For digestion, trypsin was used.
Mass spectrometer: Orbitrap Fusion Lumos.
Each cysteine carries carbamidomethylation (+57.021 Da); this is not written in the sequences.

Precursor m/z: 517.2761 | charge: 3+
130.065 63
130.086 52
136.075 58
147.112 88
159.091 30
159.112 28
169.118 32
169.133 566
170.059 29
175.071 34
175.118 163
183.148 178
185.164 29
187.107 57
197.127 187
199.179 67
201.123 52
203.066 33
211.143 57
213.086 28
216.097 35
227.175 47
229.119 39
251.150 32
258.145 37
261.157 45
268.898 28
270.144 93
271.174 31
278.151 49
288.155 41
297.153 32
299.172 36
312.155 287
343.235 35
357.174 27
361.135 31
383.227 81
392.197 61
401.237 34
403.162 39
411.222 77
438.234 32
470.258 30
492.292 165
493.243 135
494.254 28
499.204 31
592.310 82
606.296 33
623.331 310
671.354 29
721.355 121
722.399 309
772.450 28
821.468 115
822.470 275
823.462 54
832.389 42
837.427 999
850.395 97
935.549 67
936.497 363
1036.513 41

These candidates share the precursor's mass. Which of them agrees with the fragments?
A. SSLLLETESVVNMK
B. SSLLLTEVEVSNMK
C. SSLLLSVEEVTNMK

C, that is, SSLLLSVEEVTNMK. Matched fragment ions of the b and y series: 7 for A, 7 for B and 10 for C.

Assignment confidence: 99%
What each peak is: 130.09: y1-NH3, 147.11: y1, 175.07: b2, 270.14: b3-H2O, 278.15: y2, 288.16: b3, 383.23: b4-H2O, 392.20: y3, 401.24: b4, 493.24: y4, 592.31: y5, 623.33: y11-NH3++, 721.36: y6, 832.39: y7-H2O, 850.40: y7